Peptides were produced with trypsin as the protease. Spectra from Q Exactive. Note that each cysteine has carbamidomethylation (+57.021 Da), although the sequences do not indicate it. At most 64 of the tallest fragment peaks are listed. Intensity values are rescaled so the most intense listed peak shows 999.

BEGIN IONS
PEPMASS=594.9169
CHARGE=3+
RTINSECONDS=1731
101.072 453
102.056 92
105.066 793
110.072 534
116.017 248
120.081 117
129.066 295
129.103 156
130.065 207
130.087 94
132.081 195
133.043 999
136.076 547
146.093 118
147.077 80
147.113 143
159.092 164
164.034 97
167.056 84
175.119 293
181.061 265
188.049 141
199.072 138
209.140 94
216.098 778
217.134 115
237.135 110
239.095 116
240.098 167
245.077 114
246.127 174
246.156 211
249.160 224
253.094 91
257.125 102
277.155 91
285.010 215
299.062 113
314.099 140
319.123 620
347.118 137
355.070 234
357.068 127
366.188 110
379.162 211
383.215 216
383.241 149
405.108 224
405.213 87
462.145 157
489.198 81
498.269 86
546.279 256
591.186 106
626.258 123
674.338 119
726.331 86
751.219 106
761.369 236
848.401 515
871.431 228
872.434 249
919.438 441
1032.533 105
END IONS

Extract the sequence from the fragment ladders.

The precursor at m/z 594.9169, charge 3+, has a neutral mass of 1781.729 Da.

y series from the C-terminal end, starting value H2O + H+ (19.018):
y1 175.119: +156.101 = R
y2 246.156: +71.037 = A
y3 383.215: +137.059 = H
y4 546.279: +163.064 = Y
y5 674.338: +128.059 = Q
y6 761.369: +87.031 = S
y7 848.401: +87.032 = S
y8 919.438: +71.037 = A
y9 1032.533: +113.095 = L/I
Subtracting the last y ion from MH+: 750.20 = a stretch of undetermined residues

Beginning at a proton (1.007), read the b ions from the N-terminus:
b2 347.118: +346.111 = a gap consistent with C(+57.02) + W
b3 462.145: +115.027 = D
b4 591.186: +129.041 = E
b5 751.219: +160.033 = C(+57.02)

These singly charged ions give only part of the sequence: [346.111]DECLASSQYHAR. Each L may be isoleucine.

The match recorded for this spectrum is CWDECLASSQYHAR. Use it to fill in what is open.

The gap of 346.111 is C(cam)W, calculated 346.110.
Peptide mass: 1781.725 Da (calculated).

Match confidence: confident
Annotation: a(1) 133.043; int(SQ) 216.098; a(2) 319.123; immonium Y 136.076; immonium H 110.072; y(7) 848.401; immonium Q 101.072; y(8) 919.438; y(1) 175.119; y(4) 546.279; y(6) 761.369; int(DEC) 405.108; y(3) 383.215; y(2) 246.156; int(SQY) 379.162; immonium W 159.092; b(3) 462.145; b(2) 347.118; y(5) 674.338; int(DE) 245.077; y(3)-17 366.188; b(4) 591.186; b(5) 751.219; y(9) 1032.533; immonium E 102.056